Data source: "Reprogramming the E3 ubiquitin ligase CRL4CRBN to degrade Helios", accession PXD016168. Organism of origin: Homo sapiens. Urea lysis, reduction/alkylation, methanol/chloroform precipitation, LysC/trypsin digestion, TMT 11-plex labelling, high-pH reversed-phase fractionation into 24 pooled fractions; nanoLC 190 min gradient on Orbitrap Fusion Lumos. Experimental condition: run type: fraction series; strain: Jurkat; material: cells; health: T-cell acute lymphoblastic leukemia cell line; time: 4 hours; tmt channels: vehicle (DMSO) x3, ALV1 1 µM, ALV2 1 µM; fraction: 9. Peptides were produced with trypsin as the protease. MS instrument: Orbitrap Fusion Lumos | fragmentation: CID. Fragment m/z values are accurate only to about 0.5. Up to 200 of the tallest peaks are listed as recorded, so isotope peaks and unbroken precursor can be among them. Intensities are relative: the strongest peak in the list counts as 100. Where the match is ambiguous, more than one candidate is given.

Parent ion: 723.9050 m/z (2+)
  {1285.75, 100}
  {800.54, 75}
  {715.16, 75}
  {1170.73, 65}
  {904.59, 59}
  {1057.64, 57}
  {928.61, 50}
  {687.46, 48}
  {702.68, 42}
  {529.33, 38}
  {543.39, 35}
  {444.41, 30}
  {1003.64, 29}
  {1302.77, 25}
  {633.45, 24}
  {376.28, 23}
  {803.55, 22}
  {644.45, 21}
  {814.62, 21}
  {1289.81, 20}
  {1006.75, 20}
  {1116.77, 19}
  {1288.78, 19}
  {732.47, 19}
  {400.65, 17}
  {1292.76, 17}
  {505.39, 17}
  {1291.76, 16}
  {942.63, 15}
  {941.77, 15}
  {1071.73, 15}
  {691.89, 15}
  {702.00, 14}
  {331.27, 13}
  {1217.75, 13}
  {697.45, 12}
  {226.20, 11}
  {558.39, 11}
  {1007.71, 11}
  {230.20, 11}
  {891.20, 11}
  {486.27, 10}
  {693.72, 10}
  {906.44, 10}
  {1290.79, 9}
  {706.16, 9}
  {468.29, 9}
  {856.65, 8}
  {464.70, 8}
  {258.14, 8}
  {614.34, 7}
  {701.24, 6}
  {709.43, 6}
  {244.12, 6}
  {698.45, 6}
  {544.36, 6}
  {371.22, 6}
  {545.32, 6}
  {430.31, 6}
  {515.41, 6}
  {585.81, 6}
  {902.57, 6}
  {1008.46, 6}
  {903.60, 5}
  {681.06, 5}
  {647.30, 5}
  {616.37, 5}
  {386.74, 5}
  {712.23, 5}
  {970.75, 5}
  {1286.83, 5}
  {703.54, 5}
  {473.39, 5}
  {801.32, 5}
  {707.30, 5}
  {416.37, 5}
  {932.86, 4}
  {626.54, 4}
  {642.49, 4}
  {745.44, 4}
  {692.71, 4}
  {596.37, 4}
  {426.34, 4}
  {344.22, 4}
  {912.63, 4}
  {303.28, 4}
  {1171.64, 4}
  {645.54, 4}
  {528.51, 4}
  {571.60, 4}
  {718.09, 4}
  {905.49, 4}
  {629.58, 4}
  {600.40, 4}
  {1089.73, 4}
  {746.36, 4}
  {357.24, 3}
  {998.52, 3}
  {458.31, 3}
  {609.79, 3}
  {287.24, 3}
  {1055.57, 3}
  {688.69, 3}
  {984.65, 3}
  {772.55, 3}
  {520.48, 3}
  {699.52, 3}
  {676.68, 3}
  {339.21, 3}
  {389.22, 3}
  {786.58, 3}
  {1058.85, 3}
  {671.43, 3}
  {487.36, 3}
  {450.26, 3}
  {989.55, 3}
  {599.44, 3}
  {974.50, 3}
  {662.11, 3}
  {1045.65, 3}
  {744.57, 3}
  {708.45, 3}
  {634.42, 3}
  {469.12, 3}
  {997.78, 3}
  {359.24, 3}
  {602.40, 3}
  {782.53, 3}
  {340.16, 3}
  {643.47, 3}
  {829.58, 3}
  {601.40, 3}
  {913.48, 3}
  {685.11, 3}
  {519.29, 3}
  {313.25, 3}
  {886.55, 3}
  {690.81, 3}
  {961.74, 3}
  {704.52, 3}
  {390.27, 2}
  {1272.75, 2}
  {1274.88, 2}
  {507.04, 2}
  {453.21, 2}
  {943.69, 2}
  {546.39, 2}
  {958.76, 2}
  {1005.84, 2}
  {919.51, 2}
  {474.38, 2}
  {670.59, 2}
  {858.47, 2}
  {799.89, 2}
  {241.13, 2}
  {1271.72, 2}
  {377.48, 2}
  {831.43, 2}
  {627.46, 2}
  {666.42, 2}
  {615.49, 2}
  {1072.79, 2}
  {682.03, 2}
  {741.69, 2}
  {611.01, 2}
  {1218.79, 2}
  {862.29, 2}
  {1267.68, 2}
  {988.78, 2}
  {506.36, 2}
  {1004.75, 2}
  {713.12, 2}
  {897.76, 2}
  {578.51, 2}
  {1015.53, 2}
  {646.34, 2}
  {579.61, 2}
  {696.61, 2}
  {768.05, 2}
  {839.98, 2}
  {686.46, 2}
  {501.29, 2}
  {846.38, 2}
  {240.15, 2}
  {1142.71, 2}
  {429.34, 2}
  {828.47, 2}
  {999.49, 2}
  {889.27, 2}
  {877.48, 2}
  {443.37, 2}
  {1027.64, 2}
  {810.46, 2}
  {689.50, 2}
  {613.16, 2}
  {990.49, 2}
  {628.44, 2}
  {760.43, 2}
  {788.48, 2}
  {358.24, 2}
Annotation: 376.28 y1 | 430.31 a2 | 458.31 b2 | 505.39 y2 | 506.36 y2 M+1 | 515.41 b3 | 633.45 y3 | 634.42 y3 M+1 | 644.45 b4 | 645.54 b4 M+1 | 715.16 prec-H2O(2+) | 803.55 y5 | 814.62 b6 | 942.63 b7 | 943.69 b7 M+1 | 1071.73 b8 | 1072.79 b8 M+1
Sequence: (tmt)-MPGEGLQEK(tmt), very high
Chemical formula: C57[13C]8H109N13[15N]2O19S; Precursor mass error: +0.0 ppm; Explained intensity: 15%; Cleavages seen: 6 of 8; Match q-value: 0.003; Organism: Homo sapiens